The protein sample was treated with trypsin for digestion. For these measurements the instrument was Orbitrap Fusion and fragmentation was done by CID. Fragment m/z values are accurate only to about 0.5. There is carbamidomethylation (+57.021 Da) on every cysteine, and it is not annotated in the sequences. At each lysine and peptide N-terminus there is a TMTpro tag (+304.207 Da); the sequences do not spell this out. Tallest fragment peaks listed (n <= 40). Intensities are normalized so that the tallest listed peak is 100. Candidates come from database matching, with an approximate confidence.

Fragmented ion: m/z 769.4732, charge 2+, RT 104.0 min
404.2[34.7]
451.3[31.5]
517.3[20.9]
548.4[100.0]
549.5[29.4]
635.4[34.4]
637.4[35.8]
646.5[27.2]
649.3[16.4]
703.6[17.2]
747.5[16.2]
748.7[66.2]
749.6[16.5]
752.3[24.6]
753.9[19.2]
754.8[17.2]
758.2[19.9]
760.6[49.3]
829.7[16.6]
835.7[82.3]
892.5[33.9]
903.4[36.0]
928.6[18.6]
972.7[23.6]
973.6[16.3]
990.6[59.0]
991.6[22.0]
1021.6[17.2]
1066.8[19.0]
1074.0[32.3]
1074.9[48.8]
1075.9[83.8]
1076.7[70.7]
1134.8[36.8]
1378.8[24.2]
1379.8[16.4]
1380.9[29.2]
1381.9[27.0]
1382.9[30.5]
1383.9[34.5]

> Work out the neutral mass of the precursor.
(m/z − 1.00728) × 2 = 1536.932 Da.

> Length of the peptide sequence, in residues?
It has 9 residues.

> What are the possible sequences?
* VIEGSLSPK (very high, 99%)

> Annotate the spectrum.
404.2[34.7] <b(1)>
451.3[31.5] <y(1)>
517.3[20.9] <b(2)>
548.4[100.0] <y(2)>
549.5[29.4] <y(2) 13C>
635.4[34.4] <y(3)>
637.4[35.8] <n/a>
646.5[27.2] <b(3)>
649.3[16.4] <n/a>
703.6[17.2] <b(4)>
747.5[16.2] <n/a>
748.7[66.2] <y(4)>
749.6[16.5] <y(4) 13C>
752.3[24.6] <n/a>
753.9[19.2] <n/a>
754.8[17.2] <n/a>
758.2[19.9] <n/a>
760.6[49.3] <p-18(2+)>
829.7[16.6] <n/a>
835.7[82.3] <y(5)>
892.5[33.9] <y(6)>
903.4[36.0] <b(6)>
928.6[18.6] <n/a>
972.7[23.6] <b(7)-18>
973.6[16.3] <b(7)-18 13C>
990.6[59.0] <b(7)>
991.6[22.0] <b(7) 13C>
1021.6[17.2] <y(7)>
1066.8[19.0] <n/a>
1074.0[32.3] <n/a>
1074.9[48.8] <n/a>
1075.9[83.8] <n/a>
1076.7[70.7] <n/a>
1134.8[36.8] <y(8)>
1378.8[24.2] <n/a>
1379.8[16.4] <n/a>
1380.9[29.2] <n/a>
1381.9[27.0] <n/a>
1382.9[30.5] <n/a>
1383.9[34.5] <n/a>

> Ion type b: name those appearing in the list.
b1, b2, b3, b4, b6 and b7.

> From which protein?
SURP and G-patch domain-containing protein 2 (SUGP2, Q8IX01), residues 597 to 605.

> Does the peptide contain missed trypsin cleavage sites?
None were missed.